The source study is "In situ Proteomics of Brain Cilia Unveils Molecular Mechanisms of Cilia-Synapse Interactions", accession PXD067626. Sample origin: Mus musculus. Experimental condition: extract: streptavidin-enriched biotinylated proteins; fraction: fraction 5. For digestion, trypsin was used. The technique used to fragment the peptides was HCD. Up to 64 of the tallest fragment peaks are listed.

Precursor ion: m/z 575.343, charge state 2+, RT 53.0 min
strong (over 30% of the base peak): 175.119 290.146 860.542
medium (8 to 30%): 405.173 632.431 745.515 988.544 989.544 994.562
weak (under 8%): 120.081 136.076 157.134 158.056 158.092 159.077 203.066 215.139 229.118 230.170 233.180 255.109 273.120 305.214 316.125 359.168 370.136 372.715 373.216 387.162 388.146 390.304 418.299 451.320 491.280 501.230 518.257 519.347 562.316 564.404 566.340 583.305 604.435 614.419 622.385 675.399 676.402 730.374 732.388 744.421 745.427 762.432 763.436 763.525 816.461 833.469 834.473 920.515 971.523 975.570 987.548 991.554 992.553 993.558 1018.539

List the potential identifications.
[TMTpro]-LTILN[Deamidated]DR (99%)

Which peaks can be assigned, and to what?
y1 at 175.119; y2 at 290.146; y3 at 405.173; y4 at 518.257; y6 at 732.388; b1 at 418.299; b2 at 519.347; b3 at 632.431; b4 at 745.515; b5 at 860.542; b6 at 975.570; y1-NH3 at 158.092; y2-NH3 at 273.120; y3-H2O at 387.162; y3-NH3 at 388.146; y4-NH3 at 501.230; b3-H2O at 614.419; a1 at 390.304; a3 at 604.435; p-H2O++ at 566.340; internal TI at 215.139; internal LN[Deamidated] at 229.118; cleaved tag at 305.214

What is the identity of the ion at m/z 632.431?
The annotation at m/z 632.431 is b3, which stands for the first 3 residues (LTI), charge 1+.

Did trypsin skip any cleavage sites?
None were missed.

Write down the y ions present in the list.
y1, y2, y3, y4 and y6.

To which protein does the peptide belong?
Nck-associated protein 1 (Nckap1, P28660), residues 17 to 23; the same sequence is also encoded elsewhere (other genes: 1).